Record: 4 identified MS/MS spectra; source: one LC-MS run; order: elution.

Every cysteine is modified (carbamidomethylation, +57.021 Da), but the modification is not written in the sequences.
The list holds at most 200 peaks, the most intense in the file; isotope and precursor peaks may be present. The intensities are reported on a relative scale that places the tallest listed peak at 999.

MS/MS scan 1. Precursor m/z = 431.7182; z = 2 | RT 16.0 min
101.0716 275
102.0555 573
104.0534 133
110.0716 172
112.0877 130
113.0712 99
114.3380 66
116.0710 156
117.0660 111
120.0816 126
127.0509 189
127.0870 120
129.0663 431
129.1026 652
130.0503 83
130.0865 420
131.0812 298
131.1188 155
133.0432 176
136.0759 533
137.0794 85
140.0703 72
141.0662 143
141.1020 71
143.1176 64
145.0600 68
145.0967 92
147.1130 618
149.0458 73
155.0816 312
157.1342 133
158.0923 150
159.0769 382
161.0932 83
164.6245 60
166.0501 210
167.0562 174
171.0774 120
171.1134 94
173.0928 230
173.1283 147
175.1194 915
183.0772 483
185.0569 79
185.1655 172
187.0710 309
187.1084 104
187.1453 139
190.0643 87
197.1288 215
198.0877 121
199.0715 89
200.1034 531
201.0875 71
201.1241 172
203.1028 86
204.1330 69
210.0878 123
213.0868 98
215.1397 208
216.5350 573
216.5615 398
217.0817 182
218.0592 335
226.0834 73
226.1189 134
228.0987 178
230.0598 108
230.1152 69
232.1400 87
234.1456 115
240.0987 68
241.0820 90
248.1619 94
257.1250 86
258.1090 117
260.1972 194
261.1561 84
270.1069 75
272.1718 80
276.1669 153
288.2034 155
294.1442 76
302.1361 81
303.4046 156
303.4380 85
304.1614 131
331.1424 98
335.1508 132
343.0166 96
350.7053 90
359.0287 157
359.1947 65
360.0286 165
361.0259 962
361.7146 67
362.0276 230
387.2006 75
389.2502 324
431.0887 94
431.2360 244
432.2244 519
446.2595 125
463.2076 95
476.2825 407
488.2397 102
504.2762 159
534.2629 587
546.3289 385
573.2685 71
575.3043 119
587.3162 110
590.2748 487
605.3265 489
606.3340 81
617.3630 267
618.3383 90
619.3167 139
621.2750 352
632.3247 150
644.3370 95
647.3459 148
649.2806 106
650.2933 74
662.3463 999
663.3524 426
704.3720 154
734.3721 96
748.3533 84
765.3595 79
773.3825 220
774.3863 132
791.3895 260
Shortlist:
* AQ(deam)GTDITR	0.95
Monoisotopic mass: 861.4192 Da; Share of listed intensity explained: 22%; Cleavages seen: 7 of 7; Residues whose order the peaks leave open: none
Marked peaks:
* 112.0877 = immonium R-17
* 158.0923 = y1-17
* 173.0928 = a2
* 175.1194 = y1
* 183.0772 = b2-18
* 201.0875 = b2
* 230.1152 = a3
* 240.0987 = b3-18
* 241.0820 = b3-17
* 258.1090 = b3
* 276.1669 = y2
* 389.2502 = y3
* 504.2762 = y4
* 587.3162 = y5-18
* 605.3265 = y5
* 606.3340 = y5+i
* 644.3370 = y6-18
* 662.3463 = y6
* 663.3524 = y6+i
* 773.3825 = y7-18
* 774.3863 = y7-18+i
* 791.3895 = y7

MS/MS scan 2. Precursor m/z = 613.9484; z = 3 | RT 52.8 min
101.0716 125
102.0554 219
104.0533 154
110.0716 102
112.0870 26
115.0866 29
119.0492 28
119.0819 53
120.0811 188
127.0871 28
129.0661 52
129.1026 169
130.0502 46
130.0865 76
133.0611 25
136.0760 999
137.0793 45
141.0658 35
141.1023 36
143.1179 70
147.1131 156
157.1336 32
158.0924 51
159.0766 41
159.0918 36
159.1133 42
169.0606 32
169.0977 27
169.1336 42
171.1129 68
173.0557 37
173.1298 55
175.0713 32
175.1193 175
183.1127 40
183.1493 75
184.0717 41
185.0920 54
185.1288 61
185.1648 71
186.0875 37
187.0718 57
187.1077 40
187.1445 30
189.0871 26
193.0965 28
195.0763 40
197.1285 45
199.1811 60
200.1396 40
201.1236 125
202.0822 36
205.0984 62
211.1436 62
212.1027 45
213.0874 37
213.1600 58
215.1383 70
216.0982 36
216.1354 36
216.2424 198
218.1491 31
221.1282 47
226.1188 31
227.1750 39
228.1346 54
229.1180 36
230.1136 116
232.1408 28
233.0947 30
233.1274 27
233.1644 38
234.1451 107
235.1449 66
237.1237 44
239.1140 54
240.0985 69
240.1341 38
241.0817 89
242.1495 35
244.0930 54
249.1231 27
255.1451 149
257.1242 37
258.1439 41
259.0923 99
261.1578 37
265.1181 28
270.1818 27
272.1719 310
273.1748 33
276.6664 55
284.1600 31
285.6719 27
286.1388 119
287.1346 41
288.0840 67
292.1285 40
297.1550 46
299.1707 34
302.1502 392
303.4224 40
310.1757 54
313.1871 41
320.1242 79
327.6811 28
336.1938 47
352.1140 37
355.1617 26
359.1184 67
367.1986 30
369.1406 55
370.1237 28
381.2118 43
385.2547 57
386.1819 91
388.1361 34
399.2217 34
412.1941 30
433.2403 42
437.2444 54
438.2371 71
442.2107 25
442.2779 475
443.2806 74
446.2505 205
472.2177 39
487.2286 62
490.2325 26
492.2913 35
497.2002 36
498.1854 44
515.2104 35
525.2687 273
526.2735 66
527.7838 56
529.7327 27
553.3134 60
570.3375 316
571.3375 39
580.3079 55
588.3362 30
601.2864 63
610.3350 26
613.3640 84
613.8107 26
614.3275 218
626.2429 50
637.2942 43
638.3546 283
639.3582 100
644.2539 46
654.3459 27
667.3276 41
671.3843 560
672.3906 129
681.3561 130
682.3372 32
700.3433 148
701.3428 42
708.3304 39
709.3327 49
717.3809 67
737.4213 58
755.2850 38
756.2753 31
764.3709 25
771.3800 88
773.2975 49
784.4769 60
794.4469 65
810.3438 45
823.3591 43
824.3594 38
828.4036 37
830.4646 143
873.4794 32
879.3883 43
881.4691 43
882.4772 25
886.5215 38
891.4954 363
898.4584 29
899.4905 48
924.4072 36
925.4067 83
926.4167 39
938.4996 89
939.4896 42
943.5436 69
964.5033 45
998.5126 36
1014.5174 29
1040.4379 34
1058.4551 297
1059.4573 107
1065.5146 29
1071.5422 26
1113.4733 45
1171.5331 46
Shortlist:
* QQEEEEEGGSVLSGFSK	0.99
Monoisotopic mass: 1838.8170 Da; Share of listed intensity explained: 18%; Cleavages seen: 13 of 16; Residues whose order the peaks leave open: G9-S10
Marked peaks:
* 101.0716 = a1
* 102.0554 = immonium E
* 120.0811 = immonium F
* 129.1026 = y1-18
* 130.0865 = y1-17
* 147.1131 = y1
* 216.1354 = y2-18
* 234.1451 = y2
* 239.1140 = b2-18
* 240.0985 = b2-17
* 257.1242 = b2
* 369.1406 = b3-17
* 381.2118 = y3
* 438.2371 = y4
* 497.2002 = b4-18
* 498.1854 = b4-17
* 515.2104 = b4
* 525.2687 = y5
* 526.2735 = y5+i
* 626.2429 = b5-18
* 638.3546 = y6
* 639.3582 = y6+i
* 644.2539 = b5
* 737.4213 = y7
* 755.2850 = b6-18
* 756.2753 = b6-17
* 773.2975 = b6
* 881.4691 = y9
* 882.4772 = y9+i
* 938.4996 = y10

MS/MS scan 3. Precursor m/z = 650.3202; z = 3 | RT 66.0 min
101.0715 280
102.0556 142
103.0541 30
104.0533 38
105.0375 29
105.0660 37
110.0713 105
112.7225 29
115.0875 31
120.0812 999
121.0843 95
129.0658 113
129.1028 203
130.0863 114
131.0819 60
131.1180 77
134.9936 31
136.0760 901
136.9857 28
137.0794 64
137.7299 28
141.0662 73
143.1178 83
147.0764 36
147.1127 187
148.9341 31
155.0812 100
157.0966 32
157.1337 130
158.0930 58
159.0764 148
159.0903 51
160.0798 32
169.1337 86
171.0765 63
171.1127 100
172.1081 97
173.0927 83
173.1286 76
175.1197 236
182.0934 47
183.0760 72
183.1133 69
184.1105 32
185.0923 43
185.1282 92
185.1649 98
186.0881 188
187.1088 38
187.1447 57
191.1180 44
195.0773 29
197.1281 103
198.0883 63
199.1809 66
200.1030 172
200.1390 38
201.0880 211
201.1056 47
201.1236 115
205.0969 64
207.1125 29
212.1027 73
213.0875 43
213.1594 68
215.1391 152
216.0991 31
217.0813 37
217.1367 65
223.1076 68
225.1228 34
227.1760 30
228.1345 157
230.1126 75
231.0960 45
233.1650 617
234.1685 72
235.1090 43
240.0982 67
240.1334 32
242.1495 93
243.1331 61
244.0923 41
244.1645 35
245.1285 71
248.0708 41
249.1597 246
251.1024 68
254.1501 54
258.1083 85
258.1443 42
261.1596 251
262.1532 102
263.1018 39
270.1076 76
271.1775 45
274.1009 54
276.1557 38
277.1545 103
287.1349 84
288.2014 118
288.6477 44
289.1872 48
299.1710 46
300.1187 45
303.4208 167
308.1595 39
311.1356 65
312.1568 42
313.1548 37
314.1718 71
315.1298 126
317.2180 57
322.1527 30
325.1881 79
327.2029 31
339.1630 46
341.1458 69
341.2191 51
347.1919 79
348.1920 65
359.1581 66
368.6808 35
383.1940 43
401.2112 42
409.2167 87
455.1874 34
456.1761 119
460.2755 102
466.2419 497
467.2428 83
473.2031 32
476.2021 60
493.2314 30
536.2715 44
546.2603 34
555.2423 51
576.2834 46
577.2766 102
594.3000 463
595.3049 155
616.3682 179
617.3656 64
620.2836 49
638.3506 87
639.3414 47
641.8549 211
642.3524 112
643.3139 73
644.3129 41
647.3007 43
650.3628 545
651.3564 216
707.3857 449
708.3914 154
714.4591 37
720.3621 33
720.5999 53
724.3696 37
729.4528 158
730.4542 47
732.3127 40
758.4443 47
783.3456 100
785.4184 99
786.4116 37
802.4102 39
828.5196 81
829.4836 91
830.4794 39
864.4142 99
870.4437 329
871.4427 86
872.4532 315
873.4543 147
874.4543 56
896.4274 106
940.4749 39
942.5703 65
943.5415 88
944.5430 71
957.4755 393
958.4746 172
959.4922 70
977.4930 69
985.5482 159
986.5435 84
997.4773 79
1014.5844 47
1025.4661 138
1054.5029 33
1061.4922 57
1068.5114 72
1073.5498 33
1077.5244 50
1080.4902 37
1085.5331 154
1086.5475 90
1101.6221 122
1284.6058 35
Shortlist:
* FLSSTEAQQSYLQGFSR	0.99
Monoisotopic mass: 1947.9327 Da; Share of listed intensity explained: 47%; Cleavages seen: 11 of 16; Residues whose order the peaks leave open: F1-L2, S3-T5, E6-Q8
Marked peaks:
* 101.0715 = immonium Q
* 102.0556 = immonium E
* 120.0812 = immonium F
* 121.0843 = immonium F+i
* 136.0760 = immonium Y
* 137.0794 = immonium Y+i
* 158.0930 = y1-17
* 172.1081 = int(AQ-28)
* 173.0927 = int(EA-28)
* 173.1286 = int(LS-28)
* 175.1197 = y1
* 183.0760 = int(EA-18)
* 183.1133 = int(LS-18)
* 186.0881 = int(QG)
* 198.0883 = int(QS-18)
* 200.1030 = int(AQ)
* 201.0880 = int(EA)
* 201.1056 = int(AQ)+i
* 201.1236 = int(LS)
* 205.0969 = int(GF)
* 207.1125 = int(FS-28)
* 213.0875 = int(TE-18)
* 216.0991 = int(QS)
* 223.1076 = int(SY-28)
* 231.0960 = int(TE)
* 233.1650 = a2
* 234.1685 = a2+i
* 235.1090 = int(FS)
* 242.1495 = int(LQ)
* 245.1285 = y2-17
* 249.1597 = int(YL-28)
* 251.1024 = int(SY)
* 261.1596 = b2
* 262.1532 = y2
* 277.1545 = int(YL)
* 288.6477 = y5-18^2
* 299.1710 = int(LQG)
* 409.2167 = y3
* 466.2419 = y4
* 467.2428 = y4+i
* 536.2715 = b5
* 576.2834 = y5-18
* 577.2766 = y5-17
* 594.3000 = y5
* 595.3049 = y5+i
* 647.3007 = b6-18
* 707.3857 = y6
* 708.3914 = y6+i
* 864.4142 = b8
* 870.4437 = y7
* 871.4427 = y7+i
* 957.4755 = y8
* 958.4746 = y8+i
* 1061.4922 = b10-18
* 1068.5114 = y9-17
* 1085.5331 = y9

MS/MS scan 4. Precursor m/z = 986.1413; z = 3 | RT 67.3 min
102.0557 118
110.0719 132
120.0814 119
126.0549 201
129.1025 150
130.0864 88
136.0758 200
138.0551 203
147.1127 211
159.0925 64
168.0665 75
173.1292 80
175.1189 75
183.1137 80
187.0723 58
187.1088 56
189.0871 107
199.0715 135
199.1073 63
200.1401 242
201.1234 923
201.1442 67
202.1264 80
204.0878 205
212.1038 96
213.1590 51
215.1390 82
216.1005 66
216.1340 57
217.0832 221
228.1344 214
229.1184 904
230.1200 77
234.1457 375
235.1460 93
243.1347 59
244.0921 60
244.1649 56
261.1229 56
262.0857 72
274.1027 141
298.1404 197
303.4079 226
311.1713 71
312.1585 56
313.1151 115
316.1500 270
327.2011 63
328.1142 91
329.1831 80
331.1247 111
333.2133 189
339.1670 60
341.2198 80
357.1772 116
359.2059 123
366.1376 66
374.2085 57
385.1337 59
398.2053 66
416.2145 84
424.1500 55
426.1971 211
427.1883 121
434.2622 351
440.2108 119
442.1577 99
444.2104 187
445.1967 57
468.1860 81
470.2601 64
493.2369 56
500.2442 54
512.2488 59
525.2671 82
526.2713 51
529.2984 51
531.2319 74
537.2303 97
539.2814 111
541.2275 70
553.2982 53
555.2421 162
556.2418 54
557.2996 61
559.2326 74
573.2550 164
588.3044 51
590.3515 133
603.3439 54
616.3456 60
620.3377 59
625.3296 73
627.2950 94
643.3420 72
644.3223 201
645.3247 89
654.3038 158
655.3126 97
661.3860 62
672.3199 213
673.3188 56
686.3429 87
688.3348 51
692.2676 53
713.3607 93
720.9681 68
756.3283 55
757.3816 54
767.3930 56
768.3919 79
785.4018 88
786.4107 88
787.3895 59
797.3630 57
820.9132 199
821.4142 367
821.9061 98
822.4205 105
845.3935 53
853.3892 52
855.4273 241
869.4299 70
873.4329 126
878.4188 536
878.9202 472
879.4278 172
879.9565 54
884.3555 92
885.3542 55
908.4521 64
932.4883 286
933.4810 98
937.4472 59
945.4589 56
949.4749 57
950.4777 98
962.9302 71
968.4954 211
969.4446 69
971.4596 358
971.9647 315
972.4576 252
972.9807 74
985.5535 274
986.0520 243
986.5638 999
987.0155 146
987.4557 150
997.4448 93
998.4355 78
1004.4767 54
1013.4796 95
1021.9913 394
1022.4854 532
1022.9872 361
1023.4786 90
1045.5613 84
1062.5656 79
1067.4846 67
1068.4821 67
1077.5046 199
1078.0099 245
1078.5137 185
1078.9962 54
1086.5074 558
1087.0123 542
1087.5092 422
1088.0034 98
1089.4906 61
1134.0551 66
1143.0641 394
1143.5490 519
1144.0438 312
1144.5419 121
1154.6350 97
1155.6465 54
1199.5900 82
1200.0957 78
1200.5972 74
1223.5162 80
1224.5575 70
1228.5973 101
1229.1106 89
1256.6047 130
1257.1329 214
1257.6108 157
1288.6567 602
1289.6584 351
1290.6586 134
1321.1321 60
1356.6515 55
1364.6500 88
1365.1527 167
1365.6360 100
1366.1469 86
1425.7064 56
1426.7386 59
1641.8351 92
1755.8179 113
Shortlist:
* VESEGGLIETWN(deam)SQHPELQCAGVTVSK	0.95
Monoisotopic mass: 2955.3920 Da; Share of listed intensity explained: 56%; Cleavages seen: 21 of 26; Residues whose order the peaks leave open: V1-E2, S13-Q14, P16-E17, G22-V23
Marked peaks:
* 102.0557 = immonium E
* 110.0719 = immonium H
* 129.1025 = y1-18
* 130.0864 = y1-17
* 147.1127 = y1
* 159.0925 = immonium W
* 187.0723 = int(EG)
* 187.1088 = int(VS)
* 189.0871 = int(ES-28)
* 199.0715 = int(ES-18)
* 201.1234 = a2
* 202.1264 = a2+i
* 215.1390 = int(IE-28)
* 216.1340 = y2-18
* 217.0832 = int(ES)
* 228.1344 = int(GGL)
* 229.1184 = b2
* 230.1200 = b2+i
* 234.1457 = y2
* 243.1347 = int(IE)
* 244.0921 = int(EGG)
* 274.1027 = int(SEG)
* 298.1404 = b3-18
* 313.1151 = int(N(deam)SQ-18)
* 316.1500 = b3
* 329.1831 = int(AGVT)
* 331.1247 = int(N(deam)SQ)
* 333.2133 = y3
* 341.2198 = int(GGLI)
* 357.1772 = int(EGGL)
* 427.1883 = b4-18
* 434.2622 = y4
* 445.1967 = b4
* 468.1860 = int(N(deam)SQH)
* 541.2275 = b6-18
* 559.2326 = b6
* 590.3515 = y6
* 644.3223 = a7
* 645.3247 = a7+i
* 654.3038 = b7-18
* 655.3126 = b7-18+i
* 661.3860 = y7
* 672.3199 = b7
* 673.3188 = b7+i
* 713.3607 = y13^2
* 767.3930 = b8-18
* 768.3919 = y14-18^2
* 785.4018 = b8
* 786.4107 = b8+i
* 820.9132 = y15^2
* 821.4142 = y8
* 822.4205 = y8+i
* 878.4188 = y16^2
* 878.9202 = y16^2+i
* 879.4278 = y16^2+2i
* 949.4749 = y9
* 971.4596 = y17^2
* 971.9647 = y17^2+i
* 972.4576 = y17^2+2i
* 1004.4767 = b18^2
* 1013.4796 = y18-17^2
* 1021.9913 = y18^2
* 1022.4854 = y18^2+i
* 1022.9872 = y18^2+2i
* 1062.5656 = y10
* 1077.5046 = y19-18^2
* 1078.0099 = y19-18^2+i
* 1078.5137 = y19-18^2+2i
* 1086.5074 = y19^2
* 1087.0123 = y19^2+i
* 1087.5092 = y19^2+2i
* 1088.0034 = y19^2+3i
* 1134.0551 = y20-18^2
* 1199.5900 = y21^2
* 1200.0957 = y21^2+i
* 1200.5972 = y21^2+2i
* 1256.6047 = y23^2
* 1288.6567 = y12
* 1289.6584 = y12+i
* 1290.6586 = y12+2i
* 1321.1321 = y24^2
* 1364.6500 = y25^2
* 1365.1527 = y25^2+i
* 1425.7064 = y13
* 1755.8179 = y16

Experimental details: Cleaved with trypsin. Fragmentation = HCD.